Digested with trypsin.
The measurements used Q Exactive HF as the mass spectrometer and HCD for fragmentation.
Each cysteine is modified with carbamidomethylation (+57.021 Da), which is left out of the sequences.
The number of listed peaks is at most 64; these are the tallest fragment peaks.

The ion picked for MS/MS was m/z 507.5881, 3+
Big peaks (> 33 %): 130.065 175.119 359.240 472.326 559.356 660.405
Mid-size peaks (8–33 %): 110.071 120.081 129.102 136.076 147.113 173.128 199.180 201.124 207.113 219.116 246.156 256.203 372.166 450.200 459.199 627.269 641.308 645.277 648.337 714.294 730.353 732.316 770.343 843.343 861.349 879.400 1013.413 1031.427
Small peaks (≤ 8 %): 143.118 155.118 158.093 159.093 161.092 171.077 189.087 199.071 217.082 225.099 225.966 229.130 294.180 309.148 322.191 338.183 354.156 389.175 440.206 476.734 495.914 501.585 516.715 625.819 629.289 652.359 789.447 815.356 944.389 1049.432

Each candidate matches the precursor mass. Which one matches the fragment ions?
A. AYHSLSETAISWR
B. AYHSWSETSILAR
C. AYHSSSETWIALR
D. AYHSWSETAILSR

B, that is, AYHSWSETSILAR.

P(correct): 0.99
Peak identities:
110.071  immonium H
136.076  immonium Y
158.093  y1-NH3
159.093  immonium W
161.092  int. TS-CO
171.077  int. TS-H2O
173.128  int. SI-CO
175.119  y1
189.087  int. TS
199.071  int. SE-H2O
201.124  int. SI
207.113  a2
217.082  int. SE
225.099  int. HS
229.130  y2-NH3
246.156  y2
322.191  y6-NH3++
354.156  b3-H2O
359.240  y3
372.166  b3
459.199  b4
472.326  y4
501.585  precursor-H2O+++
559.356  y5
627.269  b5-H2O
645.277  b5
660.405  y6
714.294  b6-H2O
732.316  b6
789.447  y7
843.343  b7-H2O
861.349  b7
944.389  b8-H2O
1031.427  b9-H2O
1049.432  b9